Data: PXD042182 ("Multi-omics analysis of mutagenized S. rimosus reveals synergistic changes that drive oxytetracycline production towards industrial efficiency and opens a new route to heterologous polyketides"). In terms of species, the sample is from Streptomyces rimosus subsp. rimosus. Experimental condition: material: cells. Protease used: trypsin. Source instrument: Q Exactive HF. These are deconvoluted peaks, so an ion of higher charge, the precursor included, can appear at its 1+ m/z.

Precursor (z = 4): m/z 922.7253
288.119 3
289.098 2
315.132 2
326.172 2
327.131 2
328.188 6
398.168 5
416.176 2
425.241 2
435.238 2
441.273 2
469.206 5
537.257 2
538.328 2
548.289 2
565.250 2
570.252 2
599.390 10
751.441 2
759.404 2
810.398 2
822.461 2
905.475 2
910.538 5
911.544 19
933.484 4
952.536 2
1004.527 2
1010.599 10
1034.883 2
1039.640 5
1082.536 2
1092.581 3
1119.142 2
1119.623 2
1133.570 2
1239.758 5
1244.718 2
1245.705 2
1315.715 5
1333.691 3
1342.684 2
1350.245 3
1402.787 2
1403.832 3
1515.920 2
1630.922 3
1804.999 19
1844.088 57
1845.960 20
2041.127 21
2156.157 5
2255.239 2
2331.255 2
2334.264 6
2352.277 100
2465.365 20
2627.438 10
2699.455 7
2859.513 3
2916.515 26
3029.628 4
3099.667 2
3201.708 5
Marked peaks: y10 = 1010.60, y17 = 1805.00, y18^2 +V = 952.54, y19 +H = 2041.13, y20 +D = 2156.16, y21 +V = 2255.24, y22 +P = 2352.28, y23 +L = 2465.37, y23^3 = 822.46, y25 +AY = 2699.46, y25^2 = 1350.25, y26 +C[Carbamidomethyl] = 2859.51, y27 +G = 2916.52, y28 +L = 3029.63, y30 +TA = 3201.71, b3 +TAD = 288.12, b5 +GA = 416.18, y3-H2O = 328.19, y22-H2O = 2334.26, b4-H2O = 327.13, b5-H2O = 398.17, b6-H2O = 469.21, b7-H2O = 570.25, int(GC[Carbamidomethyl]A) = 289.10, int(ADGA) = 315.13, int(LPVD) = 425.24, int(PVDHV) = 548.29
Match: TADGAATALGC[Carbamidomethyl]AYLPVDHVPVTERPDGLRPALGLVD
Est. probability: 0.90
Alternative assignments: none
PTMs: carbamidomethylation on C11; Calculated monoisotopic mass: 3686.8726 Da; Matched intensity: 58%; Backbone bonds with an ion: 15 of 35; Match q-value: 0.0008; Organism: Streptomyces rimosus; Observed mass: 3686.872 Da; Residues the ladder does not order: T1-D3, G4-A5, T7-A8, A12-Y13, P20-D26, G27-D36